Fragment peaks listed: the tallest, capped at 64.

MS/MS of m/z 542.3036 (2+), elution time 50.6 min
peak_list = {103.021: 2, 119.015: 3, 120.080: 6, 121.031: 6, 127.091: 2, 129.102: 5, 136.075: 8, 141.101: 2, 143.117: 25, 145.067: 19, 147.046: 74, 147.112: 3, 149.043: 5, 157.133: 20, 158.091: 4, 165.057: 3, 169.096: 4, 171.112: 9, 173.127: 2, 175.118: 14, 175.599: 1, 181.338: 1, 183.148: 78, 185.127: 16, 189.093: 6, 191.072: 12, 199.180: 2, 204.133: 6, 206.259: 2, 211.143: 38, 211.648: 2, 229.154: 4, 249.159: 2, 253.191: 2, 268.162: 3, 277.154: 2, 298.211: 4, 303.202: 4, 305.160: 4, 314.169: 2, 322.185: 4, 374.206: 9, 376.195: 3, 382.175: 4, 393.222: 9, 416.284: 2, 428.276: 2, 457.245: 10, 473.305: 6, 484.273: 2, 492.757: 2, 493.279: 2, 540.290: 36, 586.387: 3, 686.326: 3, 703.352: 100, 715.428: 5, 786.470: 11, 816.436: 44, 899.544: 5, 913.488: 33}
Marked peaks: immonium F at 120.080, immonium Y at 136.075, int AP-CO at 141.101, a2 at 143.117, y1-NH3 at 158.091, int AP at 169.096, b2 at 171.112, y1 at 175.118, int PL-CO at 183.148, int PL at 211.143, int LY-CO at 249.159, b3 at 268.162, int LY at 277.154, y2-NH3 at 305.160, y2 at 322.185, int PLY at 374.206, y3-NH3 at 376.195, int YFA at 382.175, y3 at 393.222, y7^2+ at 457.245, y4 at 540.290, y5-NH3 at 686.326, y5 at 703.352, y6 at 816.436, y7 at 913.488
Candidate: VAPLYFAFR
Estimated confidence: secure, 99%
Formula: C55H78N12O11 | Precursor error: +1.2 ppm | Explained intensity: 65% | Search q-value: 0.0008 | Measured neutral mass: 1082.593 Da | Residues the ladder does not order: V1-A2

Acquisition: The enzyme used for digestion was trypsin. MS/MS acquired on Q Exactive HF-X.